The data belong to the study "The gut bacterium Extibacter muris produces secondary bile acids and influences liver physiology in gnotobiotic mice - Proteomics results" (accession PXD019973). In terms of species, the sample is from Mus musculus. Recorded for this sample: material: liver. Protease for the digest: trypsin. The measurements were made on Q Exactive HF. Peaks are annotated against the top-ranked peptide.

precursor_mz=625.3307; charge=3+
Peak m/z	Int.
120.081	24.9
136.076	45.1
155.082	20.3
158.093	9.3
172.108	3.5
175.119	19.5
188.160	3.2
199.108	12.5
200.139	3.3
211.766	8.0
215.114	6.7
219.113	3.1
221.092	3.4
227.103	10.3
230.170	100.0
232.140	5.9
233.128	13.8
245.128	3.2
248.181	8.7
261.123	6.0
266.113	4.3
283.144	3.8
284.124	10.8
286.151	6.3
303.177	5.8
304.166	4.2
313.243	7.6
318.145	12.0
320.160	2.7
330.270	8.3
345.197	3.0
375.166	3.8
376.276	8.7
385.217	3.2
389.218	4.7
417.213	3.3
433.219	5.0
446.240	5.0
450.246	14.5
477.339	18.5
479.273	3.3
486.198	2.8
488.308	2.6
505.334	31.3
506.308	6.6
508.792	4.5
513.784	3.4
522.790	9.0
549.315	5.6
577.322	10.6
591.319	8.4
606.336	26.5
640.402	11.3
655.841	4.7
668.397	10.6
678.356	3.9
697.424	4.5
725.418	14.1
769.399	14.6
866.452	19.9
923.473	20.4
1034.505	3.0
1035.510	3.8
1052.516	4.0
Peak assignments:
120.081: immonium F
136.076: immonium Y
155.082: int GP
158.093: y1-NH3
175.119: y1
199.108: int PE-CO
215.114: y2-NH3
219.113: int FA
221.092: int YG
227.103: int PE
230.170: whole tag
232.140: y2
233.128: int PY-CO
261.123: int PY
266.113: int GPE-H2O
284.124: int GPE
286.151: y3-NH3
303.177: y3
304.166: int GVF
318.145: int YGP
320.160: int YGV
330.270: a1
375.166: int GPYG
417.213: int PYGV
433.219: y4-NH3
450.246: y4
477.339: a2
488.308: b2-NH3
505.334: b2
549.315: y5
606.336: y6
640.402: a3
668.397: b3
697.424: a4
725.418: b4
769.399: y7
866.452: y8
923.473: y9
1034.505: y10-H2O
1035.510: y10-H2O 13C
1052.516: y10
Proposed sequence: [TMT6plex]-KFYGPEGPYGVFAGR (90%); alternatively K[TMT6plex]FYGPEGPYGVFAGR (10%)
The fragments leave the site open.
Modifications: a TMT 6/10/11-plex tag on the N-terminus
Monoisotopic mass: 1872.9726 Da
Share of listed intensity explained: 82%
Protein's organism: Mus musculus
Precursor neutral mass: 1872.970 Da
Residues whose order the peaks leave open: K1-F2